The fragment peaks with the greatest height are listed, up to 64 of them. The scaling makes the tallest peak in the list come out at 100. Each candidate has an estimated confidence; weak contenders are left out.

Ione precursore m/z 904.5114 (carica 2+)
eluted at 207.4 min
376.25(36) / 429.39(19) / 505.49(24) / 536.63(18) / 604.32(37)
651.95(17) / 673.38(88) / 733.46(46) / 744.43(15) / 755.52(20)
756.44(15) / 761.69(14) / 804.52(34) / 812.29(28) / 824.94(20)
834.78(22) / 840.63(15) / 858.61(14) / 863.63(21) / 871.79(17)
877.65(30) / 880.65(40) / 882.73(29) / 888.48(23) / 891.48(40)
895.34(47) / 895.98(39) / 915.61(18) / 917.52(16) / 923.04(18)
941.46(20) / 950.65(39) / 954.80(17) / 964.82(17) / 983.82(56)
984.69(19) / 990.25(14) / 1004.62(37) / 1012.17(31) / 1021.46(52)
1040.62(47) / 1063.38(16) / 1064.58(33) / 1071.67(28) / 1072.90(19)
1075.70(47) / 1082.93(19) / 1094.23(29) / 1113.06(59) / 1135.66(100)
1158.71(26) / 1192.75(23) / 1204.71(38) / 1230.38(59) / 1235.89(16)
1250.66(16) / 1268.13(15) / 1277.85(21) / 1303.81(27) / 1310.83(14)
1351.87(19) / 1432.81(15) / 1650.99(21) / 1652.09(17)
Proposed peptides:
1. (+229.16)-NLTDAFLAEVEK(+229.16) - very high, 99%
Calculated mass: 1807.0133 Da
Error: -2.8 ppm
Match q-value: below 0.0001
Stretches of unproven order: N1-L2
Matched peaks: 376.25 (y1); 429.39 (a2); 604.32 (y3); 673.38 (b4); 733.46 (y4); 744.43 (b5); 804.52 (y5); 891.48 (b6); 895.34 (parent-H2O^2); 917.52 (y6); 1004.62 (b7); 1064.58 (y7); 1075.70 (b8); 1135.66 (y8); 1204.71 (b9); 1250.66 (y9); 1303.81 (b10); 1351.87 (y10); 1432.81 (b11)

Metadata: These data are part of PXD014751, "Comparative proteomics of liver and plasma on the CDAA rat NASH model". This one is from Rattus norvegicus. The sample: strain: Han Wistar (RjHan:WI); time: 12 weeks on diet; diet: CDAA and CSAA animals mixed in one TMT plex. The protein sample was treated with trypsin for digestion. These are CID spectra acquired on Orbitrap Fusion Lumos. Expect fragment mass errors of up to 0.5 m/z.